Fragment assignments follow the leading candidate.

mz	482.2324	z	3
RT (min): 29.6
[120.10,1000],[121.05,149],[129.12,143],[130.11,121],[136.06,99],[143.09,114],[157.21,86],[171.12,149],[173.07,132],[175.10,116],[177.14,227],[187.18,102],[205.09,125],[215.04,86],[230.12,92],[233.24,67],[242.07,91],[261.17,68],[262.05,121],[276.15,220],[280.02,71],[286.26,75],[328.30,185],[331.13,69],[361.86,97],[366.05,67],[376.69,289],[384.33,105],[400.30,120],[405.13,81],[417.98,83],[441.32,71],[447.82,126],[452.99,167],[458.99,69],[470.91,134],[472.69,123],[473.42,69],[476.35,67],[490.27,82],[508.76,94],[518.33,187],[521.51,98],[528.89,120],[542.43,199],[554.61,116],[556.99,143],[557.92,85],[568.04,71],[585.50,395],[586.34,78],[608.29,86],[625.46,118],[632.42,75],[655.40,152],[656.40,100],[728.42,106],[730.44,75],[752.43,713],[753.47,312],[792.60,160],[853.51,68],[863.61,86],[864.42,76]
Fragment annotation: 120.10 [immonium F]; 129.12 [b2+]; 175.10 [y1+]; 276.15 [y2+ or b3+]; 328.30 [y5++]; 376.69 [y6++]; 405.13 [y3+]; 470.91 [y8++]; 476.35 [p-H2O+++]; 518.33 [y4+]; 556.99 [y10++]; 585.50 [y11++ or b12++]; 655.40 [y5+]; 752.43 [y6+]; 753.47 [y6+ 13C]; 853.51 [y7+]
Peptide candidates:
#1 AGFGGDSTPHLETR (99%)
Modifications: none; Chemical formula: C61H93N19O22; Theoretical neutral mass: 1443.6743 Da; Precursor error: +0.8 ppm; Bond coverage: 9 of 13; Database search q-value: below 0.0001; Protein: Uncharacterized protein (TGME49_257370, A0A125YUP8); Protein positions: 797-810; Precursor neutral mass: 1443.675 Da; Stretches of unproven order: A1-G2, F3-G4, G5-D6, E12-T13

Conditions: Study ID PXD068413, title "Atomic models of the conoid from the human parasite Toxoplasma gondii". The specimen is from Toxoplasma gondii. The proteins were cleaved with trypsin. Mass spectrometer used: Orbitrap Eclipse. The fragment scans are low resolution (about ±0.5 m/z).